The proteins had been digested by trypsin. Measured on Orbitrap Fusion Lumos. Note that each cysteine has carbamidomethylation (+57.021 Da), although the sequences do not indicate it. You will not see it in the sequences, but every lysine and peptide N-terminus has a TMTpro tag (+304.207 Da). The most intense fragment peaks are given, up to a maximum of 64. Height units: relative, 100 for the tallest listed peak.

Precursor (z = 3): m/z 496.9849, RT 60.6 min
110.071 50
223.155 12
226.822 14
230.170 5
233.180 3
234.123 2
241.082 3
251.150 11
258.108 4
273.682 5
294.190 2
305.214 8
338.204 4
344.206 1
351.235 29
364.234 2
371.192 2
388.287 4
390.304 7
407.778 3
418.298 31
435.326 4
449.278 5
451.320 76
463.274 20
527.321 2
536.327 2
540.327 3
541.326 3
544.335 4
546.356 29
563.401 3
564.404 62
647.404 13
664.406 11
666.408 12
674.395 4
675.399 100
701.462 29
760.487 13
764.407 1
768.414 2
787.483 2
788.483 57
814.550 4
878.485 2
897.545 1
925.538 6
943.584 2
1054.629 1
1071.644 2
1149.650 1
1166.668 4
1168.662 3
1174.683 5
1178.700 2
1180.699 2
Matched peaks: 451.32 -> y1 +K; 564.40 -> y2 +I; 701.46 -> y3 +H; 351.24 -> y3²⁺; 814.55 -> y4 +I; 407.78 -> y4²⁺; 943.58 -> y5 +E; 1071.64 -> y6 +Q; 536.33 -> y6²⁺; 418.30 -> b1 +I; 546.36 -> b2 +Q; 675.40 -> b3 +E; 788.48 -> b4 +I; 925.54 -> b5 +H; 463.27 -> b5²⁺; 1054.63 -> y6-NH3; 527.32 -> y6-H2O²⁺; 390.30 -> a1; 647.40 -> a3; 760.49 -> a4; 897.55 -> a5; 223.16 -> int IH-CO; 251.15 -> int IH; 258.11 -> int QE; 364.23 -> int IHI; 371.19 -> int QEI; 110.07 -> imm(H); 305.21 -> tag ion
Peptide: IQEIHIK (secure)
Modifications: only the fixed ones
Elemental formula: C56[13C]14H119N13[15N]4O17
Calculated mass: 1487.9321 Da
Precursor error: +0.5 ppm
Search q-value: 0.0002
Order not shown by the fragments: none